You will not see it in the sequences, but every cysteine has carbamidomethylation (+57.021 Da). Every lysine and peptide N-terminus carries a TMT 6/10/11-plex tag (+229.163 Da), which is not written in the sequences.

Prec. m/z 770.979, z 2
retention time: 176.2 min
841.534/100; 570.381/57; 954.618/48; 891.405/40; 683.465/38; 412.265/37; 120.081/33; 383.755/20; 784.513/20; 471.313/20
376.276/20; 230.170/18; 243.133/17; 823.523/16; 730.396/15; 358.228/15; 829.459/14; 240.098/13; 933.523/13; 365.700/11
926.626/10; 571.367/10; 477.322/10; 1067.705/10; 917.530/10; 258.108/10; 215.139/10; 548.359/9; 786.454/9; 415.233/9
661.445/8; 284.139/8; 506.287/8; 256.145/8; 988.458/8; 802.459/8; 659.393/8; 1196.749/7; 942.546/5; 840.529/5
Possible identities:
1) QIVLTGILEQVV [0.99]
Modifications: only the fixed ones
Calculated mass: 1539.9439 Da
Explained intensity: 56%
Protein match: Vacuolar protein sorting-associated protein 35 (VPS35, Q96QK1)
Position in protein: 240-251
Precursor neutral mass: 1539.943 Da
Order taken from the database: Q10-V12
Fragment assignments:
215.14: int. LT
230.17: cleaved tag
240.10: int. EQ-18
243.13: int. LE
258.11: int. EQ
358.23: b1
471.31: b2
570.38: b3
683.47: b4
784.51: b5
823.52: b6-18
841.53: b6
926.63: a7
954.62: b7
1067.71: b8
1196.75: b9

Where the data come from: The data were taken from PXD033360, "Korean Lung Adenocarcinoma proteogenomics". The sample comes from Homo sapiens. Digestion enzyme: trypsin. Fragmentation was carried out by HCD, with Q Exactive as the instrument.